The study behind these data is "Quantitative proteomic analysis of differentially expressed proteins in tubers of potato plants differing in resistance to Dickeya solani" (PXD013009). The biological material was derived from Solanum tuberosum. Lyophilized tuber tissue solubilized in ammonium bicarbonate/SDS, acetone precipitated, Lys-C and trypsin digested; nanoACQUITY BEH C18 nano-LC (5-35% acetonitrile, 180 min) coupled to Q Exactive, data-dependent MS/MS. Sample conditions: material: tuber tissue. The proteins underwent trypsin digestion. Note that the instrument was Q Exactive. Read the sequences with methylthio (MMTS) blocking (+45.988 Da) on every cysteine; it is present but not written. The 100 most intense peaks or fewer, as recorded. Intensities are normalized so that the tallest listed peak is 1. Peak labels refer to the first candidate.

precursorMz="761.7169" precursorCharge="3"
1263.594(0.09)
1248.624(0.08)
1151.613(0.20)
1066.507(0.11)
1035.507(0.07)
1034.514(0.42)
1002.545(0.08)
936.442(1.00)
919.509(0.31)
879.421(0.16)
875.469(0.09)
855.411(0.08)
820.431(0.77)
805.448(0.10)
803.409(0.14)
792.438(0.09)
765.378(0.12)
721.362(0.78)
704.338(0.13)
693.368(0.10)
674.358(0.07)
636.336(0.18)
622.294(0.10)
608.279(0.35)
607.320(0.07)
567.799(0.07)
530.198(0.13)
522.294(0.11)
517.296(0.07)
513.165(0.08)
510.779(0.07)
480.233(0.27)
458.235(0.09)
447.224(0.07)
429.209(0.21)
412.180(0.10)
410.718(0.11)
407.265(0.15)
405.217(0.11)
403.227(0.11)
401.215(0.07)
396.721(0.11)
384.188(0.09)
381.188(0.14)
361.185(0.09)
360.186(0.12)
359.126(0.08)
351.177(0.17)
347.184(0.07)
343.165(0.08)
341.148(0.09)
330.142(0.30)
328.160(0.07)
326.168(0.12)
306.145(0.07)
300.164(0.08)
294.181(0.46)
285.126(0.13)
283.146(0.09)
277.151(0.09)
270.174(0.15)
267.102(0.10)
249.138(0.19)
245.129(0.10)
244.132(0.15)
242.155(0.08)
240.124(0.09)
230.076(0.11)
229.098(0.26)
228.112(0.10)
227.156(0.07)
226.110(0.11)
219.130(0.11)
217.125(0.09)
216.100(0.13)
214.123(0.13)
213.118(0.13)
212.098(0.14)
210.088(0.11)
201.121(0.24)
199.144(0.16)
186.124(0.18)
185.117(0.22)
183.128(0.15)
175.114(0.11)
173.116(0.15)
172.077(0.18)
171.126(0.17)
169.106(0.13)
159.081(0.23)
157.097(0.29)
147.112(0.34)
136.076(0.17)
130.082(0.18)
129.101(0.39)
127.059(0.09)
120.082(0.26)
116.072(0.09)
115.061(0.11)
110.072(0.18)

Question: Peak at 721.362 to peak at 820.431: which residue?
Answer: Spacing 99.069 -> valine (V), residue mass 99.068.

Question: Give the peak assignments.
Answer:
* 147.112 = y1
* 294.181 = y2
* 407.265 = y3
* 522.294 = y4
* 636.336 = y5
* 765.378 = y6
* 879.421 = y7
* 936.442 = y8
* 1263.594 = y12
* 351.177 = b3
* 608.279 = b5
* 721.362 = b6
* 820.431 = b7
* 410.718 = b7++
* 510.779 = b9++
* 567.799 = b11++
* 1248.624 = b12
* 674.358 = b13++
* 129.101 = y1-H2O
* 277.151 = y2-NH3
* 704.338 = b6-NH3
* 803.409 = b7-NH3
* 1002.545 = b9-H2O
* 186.124 = a2
* 693.368 = a6
* 792.438 = a7
* 328.160 = internal GGNV
* 330.142 = internal TGGN
* 110.072 = immonium H
* 120.082 = immonium F

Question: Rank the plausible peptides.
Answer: VNHEQLVVTGGNVGNENDIFK
Posterior probability: 99%
Not ruled out: -

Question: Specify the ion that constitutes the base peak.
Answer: The identity of the m/z 936.442 peak is y8: the last 8 residues (GNENDIFK), charge 1+.

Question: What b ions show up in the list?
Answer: b3, b5, b6, b7, b9, b11, b12 and b13.

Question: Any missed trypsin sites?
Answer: None.

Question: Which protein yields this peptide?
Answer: Putative Kunitz-type tuber invertase inhibitor (Q8W142), residues 138 to 158 (not unique: other genes encoding it, 3).